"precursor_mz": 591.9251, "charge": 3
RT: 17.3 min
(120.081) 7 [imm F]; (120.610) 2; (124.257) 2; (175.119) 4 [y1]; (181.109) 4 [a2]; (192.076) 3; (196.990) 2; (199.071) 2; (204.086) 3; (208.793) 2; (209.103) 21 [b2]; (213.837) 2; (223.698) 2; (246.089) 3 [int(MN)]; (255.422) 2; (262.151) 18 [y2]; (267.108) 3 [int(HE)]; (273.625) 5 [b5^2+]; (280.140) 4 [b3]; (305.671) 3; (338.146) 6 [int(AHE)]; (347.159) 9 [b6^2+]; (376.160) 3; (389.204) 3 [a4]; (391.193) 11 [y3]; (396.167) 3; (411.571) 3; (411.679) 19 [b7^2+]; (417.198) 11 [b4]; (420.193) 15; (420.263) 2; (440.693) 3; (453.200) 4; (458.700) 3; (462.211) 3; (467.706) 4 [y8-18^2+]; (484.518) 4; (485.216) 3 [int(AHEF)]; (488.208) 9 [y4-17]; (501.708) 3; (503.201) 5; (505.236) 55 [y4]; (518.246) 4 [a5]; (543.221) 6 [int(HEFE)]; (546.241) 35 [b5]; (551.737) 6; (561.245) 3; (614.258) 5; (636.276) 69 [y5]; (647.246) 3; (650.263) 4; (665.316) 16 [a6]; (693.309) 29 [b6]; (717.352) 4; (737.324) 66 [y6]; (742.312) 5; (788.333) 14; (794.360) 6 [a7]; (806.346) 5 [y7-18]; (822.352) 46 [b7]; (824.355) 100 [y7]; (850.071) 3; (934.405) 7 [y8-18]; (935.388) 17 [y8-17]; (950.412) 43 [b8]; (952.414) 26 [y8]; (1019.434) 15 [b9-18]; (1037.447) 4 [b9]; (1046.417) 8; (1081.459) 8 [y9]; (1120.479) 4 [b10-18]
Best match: AHAHEFEQSTMNESR
ID confidence: confident, 99%
Competing matches: none
Chemical formula: C72H108N24O27S
Share of listed intensity explained: 84%
Cleavages seen: 13 of 14
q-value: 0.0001
Protein: Lipid II isoglutaminyl synthase (glutamine-hydrolyzing) subunit MurT (murT, A0A0H3JUU7)
Residues: 186-200
Species: Staphylococcus aureus
Observed mass: 1772.753 Da
Stretches of unproven order: A1-H2

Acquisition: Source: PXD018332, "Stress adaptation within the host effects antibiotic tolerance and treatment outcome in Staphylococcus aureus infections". Biological source: Staphylococcus aureus. Sample conditions: extract: insoluble protein fraction, trypsin digest. Proteolytic enzyme: trypsin. Instrument: Q Exactive.